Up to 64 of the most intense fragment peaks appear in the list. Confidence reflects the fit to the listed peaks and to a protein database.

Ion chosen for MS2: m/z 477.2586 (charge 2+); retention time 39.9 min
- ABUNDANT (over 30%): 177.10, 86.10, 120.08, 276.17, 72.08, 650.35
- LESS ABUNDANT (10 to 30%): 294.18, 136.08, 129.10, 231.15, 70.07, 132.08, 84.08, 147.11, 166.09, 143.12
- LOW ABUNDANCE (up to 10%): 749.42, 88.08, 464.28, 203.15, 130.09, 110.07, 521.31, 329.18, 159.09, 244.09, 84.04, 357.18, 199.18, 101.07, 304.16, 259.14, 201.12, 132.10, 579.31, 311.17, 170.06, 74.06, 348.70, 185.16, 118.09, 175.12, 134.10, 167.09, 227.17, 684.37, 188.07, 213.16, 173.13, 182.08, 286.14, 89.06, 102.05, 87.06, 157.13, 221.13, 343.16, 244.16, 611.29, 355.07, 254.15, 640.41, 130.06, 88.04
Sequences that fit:
- (+57.02)-FVADGIFK: 0.90
Mods: carbamidomethylation on the N-terminus
Molecular formula: C46H68N10O12
Mass error: +0.9 ppm
Intensity explained: 65%
Precursor neutral mass: 952.503 Da
Peak labels: {"immonium V": 72.08, "immonium K-NH3": 84.08, "immonium L/I": 86.10, "immonium D": 88.04, "immonium F": 120.08, "y1-H2O": 129.10, "y1-NH3": 130.09, "y1": 147.11, "a1": 177.10, "internal-ADG": 244.09, "a2": 276.17, "internal-VAD": 286.14, "y2": 294.18, "b2": 304.16, "internal-VADG": 343.16, "internal-ADGI": 357.18, "y4": 464.28, "y5": 579.31, "y6": 650.35, "y7": 749.42}

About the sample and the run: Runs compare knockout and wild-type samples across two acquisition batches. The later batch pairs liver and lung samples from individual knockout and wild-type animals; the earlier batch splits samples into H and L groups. The digestion used trypsin. Tandem mass spectra were obtained by HCD.